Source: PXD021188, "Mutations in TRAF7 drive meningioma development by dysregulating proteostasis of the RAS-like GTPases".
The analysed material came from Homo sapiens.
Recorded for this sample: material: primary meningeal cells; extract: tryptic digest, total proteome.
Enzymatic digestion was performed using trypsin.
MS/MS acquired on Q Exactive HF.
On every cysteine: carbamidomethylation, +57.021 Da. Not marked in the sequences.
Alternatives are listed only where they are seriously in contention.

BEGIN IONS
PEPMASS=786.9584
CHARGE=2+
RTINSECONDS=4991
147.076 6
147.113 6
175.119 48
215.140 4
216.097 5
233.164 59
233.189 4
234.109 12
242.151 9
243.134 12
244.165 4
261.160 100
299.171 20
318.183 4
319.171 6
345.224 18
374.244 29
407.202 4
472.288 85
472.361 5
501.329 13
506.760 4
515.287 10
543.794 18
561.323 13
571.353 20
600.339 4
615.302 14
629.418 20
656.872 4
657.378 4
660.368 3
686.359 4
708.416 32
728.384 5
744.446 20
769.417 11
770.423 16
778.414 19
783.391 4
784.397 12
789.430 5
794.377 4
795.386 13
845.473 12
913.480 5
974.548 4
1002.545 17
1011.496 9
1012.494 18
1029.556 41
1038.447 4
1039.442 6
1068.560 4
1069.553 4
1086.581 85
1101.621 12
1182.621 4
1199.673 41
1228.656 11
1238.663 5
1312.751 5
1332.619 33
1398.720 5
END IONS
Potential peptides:
1) IFILGPSHHVPLSR: 99%
Modifications: none
Error: +5.5 ppm
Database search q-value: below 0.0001
Source protein: Protein MEMO1 (MEMO1, Q9Y316)
Protein positions: 74-87
Protein's organism: Homo sapiens
Neutral mass: 1571.902 Da
Annotated peaks:
* 175.119 = y1+
* 233.164 = a2+
* 261.160 = b2+
* 374.244 = b3+
* 472.288 = y4+
* 515.287 = y9++
* 543.794 = y10++
* 571.353 = y5+
* 600.339 = y11++
* 656.872 = y12++
* 657.378 = y12++ iso1
* 708.416 = y6+
* 845.473 = y7+
* 1002.545 = b9+
* 1029.556 = y9+
* 1068.560 = y10-H2O+
* 1069.553 = y10-NH3+
* 1086.581 = y10+
* 1101.621 = b10+
* 1199.673 = y11+
* 1312.751 = y12+